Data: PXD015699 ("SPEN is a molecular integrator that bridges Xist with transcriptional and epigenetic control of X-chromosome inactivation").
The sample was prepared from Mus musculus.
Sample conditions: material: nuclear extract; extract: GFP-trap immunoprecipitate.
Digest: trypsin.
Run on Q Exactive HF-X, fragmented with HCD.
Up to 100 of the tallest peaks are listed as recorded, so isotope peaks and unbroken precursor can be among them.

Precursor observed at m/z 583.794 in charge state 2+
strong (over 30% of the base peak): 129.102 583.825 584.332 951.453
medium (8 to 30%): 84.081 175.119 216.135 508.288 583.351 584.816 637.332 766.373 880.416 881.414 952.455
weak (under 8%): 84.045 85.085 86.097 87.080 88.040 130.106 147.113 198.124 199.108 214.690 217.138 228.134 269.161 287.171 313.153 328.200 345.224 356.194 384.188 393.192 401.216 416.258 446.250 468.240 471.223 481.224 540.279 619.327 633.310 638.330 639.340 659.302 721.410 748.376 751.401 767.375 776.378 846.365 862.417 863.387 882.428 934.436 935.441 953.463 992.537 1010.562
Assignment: SKANEEYGLR (prob. 99%)
Monoisotopic mass: 1165.5728 Da
Bonds covered: 8 of 9
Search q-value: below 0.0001
Ions assigned: 84.045 imm. E-H2O; 84.081 imm. K-NH3; 85.085 imm. K-NH3+i; 86.097 imm. L/I; 175.119 y1; 198.124 b2-H2O; 199.108 b2-NH3; 216.135 b2; 217.138 b2+i; 269.161 b3-H2O; 287.171 b3; 328.200 y3-NH3; 345.224 y3; 384.188 b4-NH3; 401.216 b4; 508.288 y4; 540.279 y9^2; 637.332 y5; 638.330 y5+i; 659.302 b6; 766.373 y6; 767.375 y6+i; 863.387 y7-NH3; 880.416 y7; 881.414 y7+i; 934.436 y8-NH3; 935.441 y8-NH3+i; 951.453 y8; 952.455 y8+i; 953.463 y8+2i